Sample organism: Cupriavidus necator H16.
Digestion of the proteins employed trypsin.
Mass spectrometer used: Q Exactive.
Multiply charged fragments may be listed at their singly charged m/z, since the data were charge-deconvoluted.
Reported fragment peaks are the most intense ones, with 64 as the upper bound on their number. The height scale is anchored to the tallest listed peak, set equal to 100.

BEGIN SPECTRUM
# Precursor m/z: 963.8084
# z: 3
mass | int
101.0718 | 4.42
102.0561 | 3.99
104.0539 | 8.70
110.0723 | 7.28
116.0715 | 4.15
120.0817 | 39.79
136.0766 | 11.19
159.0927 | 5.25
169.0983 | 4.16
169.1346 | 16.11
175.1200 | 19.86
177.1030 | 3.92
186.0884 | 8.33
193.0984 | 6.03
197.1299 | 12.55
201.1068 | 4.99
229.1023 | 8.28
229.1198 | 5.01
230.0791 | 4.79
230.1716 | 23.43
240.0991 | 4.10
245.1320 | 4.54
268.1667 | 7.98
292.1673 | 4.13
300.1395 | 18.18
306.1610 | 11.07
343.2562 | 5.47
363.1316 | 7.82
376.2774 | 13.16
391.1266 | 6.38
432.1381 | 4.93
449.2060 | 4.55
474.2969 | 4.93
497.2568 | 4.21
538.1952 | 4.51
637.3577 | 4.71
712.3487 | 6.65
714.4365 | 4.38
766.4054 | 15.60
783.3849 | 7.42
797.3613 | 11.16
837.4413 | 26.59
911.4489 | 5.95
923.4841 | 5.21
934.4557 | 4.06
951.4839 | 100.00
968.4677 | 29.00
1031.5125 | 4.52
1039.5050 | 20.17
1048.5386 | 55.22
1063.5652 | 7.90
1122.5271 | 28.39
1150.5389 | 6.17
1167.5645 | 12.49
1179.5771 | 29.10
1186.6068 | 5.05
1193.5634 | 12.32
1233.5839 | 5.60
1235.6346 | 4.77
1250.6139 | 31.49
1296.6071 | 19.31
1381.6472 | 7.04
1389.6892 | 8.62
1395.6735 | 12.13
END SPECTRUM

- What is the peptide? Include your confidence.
  [TMT6plex]-LMYEANPMAMLVEQAGGAATNGHQR
Certainty: 0.99
Alternatives: n/a

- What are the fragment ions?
  101.0718 immonium Q, 102.0561 immonium E, 104.0539 immonium M, 110.0723 immonium H, 136.0766 immonium Y, 175.1200 y1, 186.0884 internal AN, 201.1068 internal PM-28, 229.1023 internal PM, 229.1198 internal VE, 230.1716 intact tag, 245.1320 internal ML, 300.1395 internal PMA, 343.2562 b1, 474.2969 b2, 497.2568 y4, 637.3577 b3, 712.3487 y6, 766.4054 b4, 783.3849 y7, 837.4413 b5, 911.4489 y9, 923.4841 a6, 934.4557 b6-17, 951.4839 b6, 968.4677 y10, 1031.5125 b7-17, 1039.5050 y11, 1048.5386 b7, 1150.5389 y12-17, 1167.5645 y12, 1179.5771 b8, 1233.5839 b9-17, 1250.6139 b9, 1296.6071 y13, 1381.6472 b10, 1395.6735 y14

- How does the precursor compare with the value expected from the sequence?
  Calc. m/z 963.8051, error +3.4 ppm.

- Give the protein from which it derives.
  Fructose-1,6-bisphosphatase class 1 1 (fbp1, Q0KCY0), residues 277 to 301.